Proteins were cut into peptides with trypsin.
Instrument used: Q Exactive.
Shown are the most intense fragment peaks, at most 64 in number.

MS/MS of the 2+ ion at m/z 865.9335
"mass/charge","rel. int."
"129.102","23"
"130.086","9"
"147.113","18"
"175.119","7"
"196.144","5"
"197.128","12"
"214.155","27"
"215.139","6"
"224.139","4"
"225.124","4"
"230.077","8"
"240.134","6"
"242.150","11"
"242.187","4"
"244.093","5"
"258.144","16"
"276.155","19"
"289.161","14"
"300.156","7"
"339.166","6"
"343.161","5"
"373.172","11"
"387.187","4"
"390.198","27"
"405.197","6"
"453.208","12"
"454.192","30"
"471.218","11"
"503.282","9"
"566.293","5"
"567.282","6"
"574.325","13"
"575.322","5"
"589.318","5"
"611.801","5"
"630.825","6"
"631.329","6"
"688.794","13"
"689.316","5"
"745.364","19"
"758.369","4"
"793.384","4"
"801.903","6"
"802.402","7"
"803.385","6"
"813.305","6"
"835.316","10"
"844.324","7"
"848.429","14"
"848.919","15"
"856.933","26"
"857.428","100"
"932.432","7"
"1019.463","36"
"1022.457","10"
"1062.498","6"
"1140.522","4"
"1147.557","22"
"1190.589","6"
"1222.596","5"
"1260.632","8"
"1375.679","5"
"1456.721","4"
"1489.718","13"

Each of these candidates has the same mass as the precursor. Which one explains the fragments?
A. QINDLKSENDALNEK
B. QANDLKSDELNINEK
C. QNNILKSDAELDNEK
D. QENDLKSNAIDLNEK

QINDLKSENDALNEK, candidate A. Matching b and y ions: 17 for A, 5 for B, 5 for C and 6 for D.

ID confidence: firm, 99%
What each peak is: 129.102 y1-H2O | 130.086 y1-NH3 | 147.113 y1 | 214.155 a2 | 224.139 b2-H2O | 225.124 b2-NH3 | 230.077 int(ND) | 242.150 b2 | 242.187 int(LK) | 244.093 int(EN) | 258.144 y2-H2O | 276.155 y2 | 339.166 b3-NH3 | 343.161 int(IND) | 373.172 y3-NH3 | 390.198 y3 | 453.208 b4-H2O | 454.192 b4-NH3 | 471.218 b4 | 503.282 y4 | 566.293 b5-H2O | 567.282 b5-NH3 | 574.325 y5 | 630.825 y11(2+) | 631.329 y11(2+) iso1 | 745.364 y13(2+) | 793.384 y14-NH3(2+) | 801.903 y14(2+) | 802.402 y14(2+) iso1 | 803.385 y7 | 856.933 precursor-H2O(2+) | 932.432 y8 | 1019.463 y9 | 1140.522 b10-NH3 | 1147.557 y10 | 1260.632 y11 | 1375.679 y12 | 1489.718 y13
Likely co-fragmented peptide: ELGLEKDDKDAIEEK, 2+, precursor 866.44. Ions: 300.156 b3 | 405.197 y3 | 589.318 y5 | 1062.498 y9 | 1190.589 y10 | 1456.721 b13